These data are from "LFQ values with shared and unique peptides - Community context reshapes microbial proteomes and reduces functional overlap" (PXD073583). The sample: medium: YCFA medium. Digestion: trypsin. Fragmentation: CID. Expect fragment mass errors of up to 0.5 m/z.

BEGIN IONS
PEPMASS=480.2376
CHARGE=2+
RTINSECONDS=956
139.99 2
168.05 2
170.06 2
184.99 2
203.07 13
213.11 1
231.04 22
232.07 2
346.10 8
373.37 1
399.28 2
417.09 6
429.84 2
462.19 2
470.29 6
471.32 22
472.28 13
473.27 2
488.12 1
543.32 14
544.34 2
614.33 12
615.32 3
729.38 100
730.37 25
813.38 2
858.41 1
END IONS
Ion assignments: y4+ (472.28); y5+ +A (543.32); y6+ +A (614.33); y7+ +D (729.38); b2+ +TE (231.04); b3+ +D (346.10); b4+ +A (417.09); b8+ (813.38); b2-H2O+ (213.11); b5-H2O+ (470.29); a2+ (203.07); parent-H2O++ (471.32); y4+ 13C (473.27); y5+ 13C (544.34); y6+ 13C (615.32); y7+ 13C (730.37)
Plausible peptides:
1. TEDAAPVEK, 0.99
Mods: none
Theoretical neutral mass: 958.4607 Da
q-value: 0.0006
From protein: Multiple sugar transport system substrate-binding protein (SAMN02745229_01938, A0A1M5Z3V3)
Observed mass: 958.461 Da